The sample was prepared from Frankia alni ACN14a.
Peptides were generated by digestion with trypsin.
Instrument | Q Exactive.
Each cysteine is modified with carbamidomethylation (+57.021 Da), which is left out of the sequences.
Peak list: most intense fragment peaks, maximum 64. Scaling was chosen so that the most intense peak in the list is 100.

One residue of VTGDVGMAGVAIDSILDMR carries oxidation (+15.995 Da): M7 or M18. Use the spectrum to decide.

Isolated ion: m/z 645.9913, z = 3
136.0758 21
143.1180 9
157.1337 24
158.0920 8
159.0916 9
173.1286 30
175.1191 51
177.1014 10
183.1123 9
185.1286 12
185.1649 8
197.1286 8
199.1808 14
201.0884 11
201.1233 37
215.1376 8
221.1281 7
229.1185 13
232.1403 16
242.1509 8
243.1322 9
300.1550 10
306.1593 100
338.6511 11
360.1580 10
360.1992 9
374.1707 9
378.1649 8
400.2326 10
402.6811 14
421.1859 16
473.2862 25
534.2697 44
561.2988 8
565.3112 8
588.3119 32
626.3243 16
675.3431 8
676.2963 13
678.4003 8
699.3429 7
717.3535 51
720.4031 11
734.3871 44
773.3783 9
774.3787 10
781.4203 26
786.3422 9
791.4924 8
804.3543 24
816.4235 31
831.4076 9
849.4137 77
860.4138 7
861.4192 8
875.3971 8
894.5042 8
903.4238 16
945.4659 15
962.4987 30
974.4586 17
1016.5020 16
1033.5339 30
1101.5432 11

The evidence from y(2) at 306.1593, y(4) at 534.2697 and y(7) at 849.4137 fits M7 and not M18. The site is M7, that is, VTGDVGM(ox)AGVAIDSILDMR.

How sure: 0.99
Fragment assignments: 175.1191 (y(1) +R), 306.1593 (y(2) +M), 421.1859 (y(3) +D), 534.2697 (y(4) +L), 734.3871 (y(6) +SI), 849.4137 (y(7) +D), 962.4987 (y(8) +I), 1033.5339 (y(9) +A), 201.1233 (b(2) +VT), 676.2963 (b(7)), 804.3543 (b(9) +AG), 903.4238 (b(10) +V), 974.4586 (b(11) +A), 158.0920 (y(1)-NH3), 717.3535 (y(6)-NH3), 831.4076 (y(7)-H2O), 945.4659 (y(8)-NH3), 1016.5020 (y(9)-NH3), 183.1123 (b(2)-H2O), 786.3422 (b(9)-H2O), 173.1286 (a(2)), 157.1337 (internal AI-CO), 185.1286 (internal AI), 229.1185 (internal ID), 300.1550 (internal AID), 360.1580 (internal LDM)
Another precursor seems to contribute: FTEIVSLEAEVEDLQGR, 3+, precursor 645.66. Ions: 232.1403 (y(2)), 360.1992 (y(3)), 378.1649 (b(3)), 473.2862 (y(4)), 588.3119 (y(5)), 816.4235 (y(7))